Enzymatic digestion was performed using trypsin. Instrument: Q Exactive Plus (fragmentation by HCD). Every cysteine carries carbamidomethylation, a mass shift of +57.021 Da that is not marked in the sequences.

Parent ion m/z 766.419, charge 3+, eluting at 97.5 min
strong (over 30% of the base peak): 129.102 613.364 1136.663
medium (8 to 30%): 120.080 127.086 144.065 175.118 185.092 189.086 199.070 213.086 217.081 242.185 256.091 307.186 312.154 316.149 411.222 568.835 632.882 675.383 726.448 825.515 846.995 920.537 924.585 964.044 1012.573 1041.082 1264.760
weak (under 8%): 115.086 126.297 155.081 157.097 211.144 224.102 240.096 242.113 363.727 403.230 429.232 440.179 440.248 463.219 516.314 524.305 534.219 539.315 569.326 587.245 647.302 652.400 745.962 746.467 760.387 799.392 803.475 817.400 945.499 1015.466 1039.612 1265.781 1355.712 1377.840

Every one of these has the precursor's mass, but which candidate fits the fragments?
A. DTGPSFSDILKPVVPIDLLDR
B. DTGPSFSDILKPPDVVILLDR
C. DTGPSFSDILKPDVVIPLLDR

C - DTGPSFSDILKPDVVIPLLDR.

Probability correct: 0.99
Fragment matches: y5 (613.364), y10 (1136.663), y19++ (1041.082), y15++ (846.995), a2 (189.086), y5++ (307.186), y6 (726.448), b2-H2O (199.070), y7 (825.515), y1 (175.118), y17++ (964.044), b3-H2O (256.091), y18++ (1012.573), y16++ (920.537), imm(F) (120.080), int SDI (316.149), y11++ (632.882), int LK (242.185), b2 (217.081), int PDV (312.154), y8 (924.585), y18+++ (675.383), int PDVV (411.222), y10++ (568.835), int PD (213.086), y11 (1264.760), int GP-CO (127.086), int PS (185.092), int GP (155.081), int GPS (242.113), y14++ (803.475), int SDIL (429.232), int PSFSD (534.219), b6-H2O (587.245), y9 (1039.612), y13++ M+1 (746.467), int KPDV (440.248), int GPS-H2O (224.102), int FSDI (463.219), b5-H2O (440.179), y3 (403.230), y12 (1377.840), int PS-CO (157.097), y6++ (363.727), y13++ (745.962), y4 (516.314), int PDVVI (524.305), b10-H2O (1015.466), int IP (211.144), int PSFSDI (647.302)